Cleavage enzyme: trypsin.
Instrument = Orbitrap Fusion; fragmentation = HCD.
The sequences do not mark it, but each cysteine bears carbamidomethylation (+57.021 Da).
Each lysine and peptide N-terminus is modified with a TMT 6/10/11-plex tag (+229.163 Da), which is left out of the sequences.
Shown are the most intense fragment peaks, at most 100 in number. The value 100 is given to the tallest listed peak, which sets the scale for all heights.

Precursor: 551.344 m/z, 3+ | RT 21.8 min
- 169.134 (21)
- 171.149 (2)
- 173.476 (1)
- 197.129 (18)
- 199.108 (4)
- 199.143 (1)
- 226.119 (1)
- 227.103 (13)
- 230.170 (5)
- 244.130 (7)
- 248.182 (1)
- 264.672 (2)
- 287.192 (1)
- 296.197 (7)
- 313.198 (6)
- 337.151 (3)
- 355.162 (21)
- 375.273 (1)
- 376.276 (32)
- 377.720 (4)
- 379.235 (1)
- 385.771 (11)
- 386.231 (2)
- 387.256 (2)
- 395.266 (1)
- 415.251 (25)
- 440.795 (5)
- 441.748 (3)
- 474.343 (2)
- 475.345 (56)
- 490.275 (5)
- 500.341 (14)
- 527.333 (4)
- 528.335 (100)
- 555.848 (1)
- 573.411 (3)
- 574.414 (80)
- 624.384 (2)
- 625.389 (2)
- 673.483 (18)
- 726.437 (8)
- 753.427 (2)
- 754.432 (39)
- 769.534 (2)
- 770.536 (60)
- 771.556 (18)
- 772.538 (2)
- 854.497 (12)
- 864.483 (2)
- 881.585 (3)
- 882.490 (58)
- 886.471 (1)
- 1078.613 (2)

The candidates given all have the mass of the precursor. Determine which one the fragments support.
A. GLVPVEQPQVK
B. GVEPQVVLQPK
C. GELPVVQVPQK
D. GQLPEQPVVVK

D, peptide GQLPEQPVVVK. Matched b and y ions per candidate: 3 for A, 2 for B, 2 for C and 13 for D.

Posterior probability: 0.99
Peak annotations: 169.134 = int PV-CO, 171.149 = int VV-CO, 197.129 = int PV, 199.108 = int PE-CO, 199.143 = int VV, 226.119 = int QP, 227.103 = int PE, 230.170 = tag ion, 287.192 = b1, 296.197 = int PVV, 337.151 = int PEQ-H2O, 355.162 = int PEQ, 376.276 = y1, 385.771 = y5++, 387.256 = a2, 395.266 = int PVVV, 415.251 = b2, 475.345 = y2, 500.341 = a3, 528.335 = b3, 574.414 = y3, 625.389 = b4, 673.483 = y4, 726.437 = a5, 754.432 = b5, 770.536 = y5, 854.497 = a6, 864.483 = b6-H2O, 882.490 = b6, 1078.613 = b8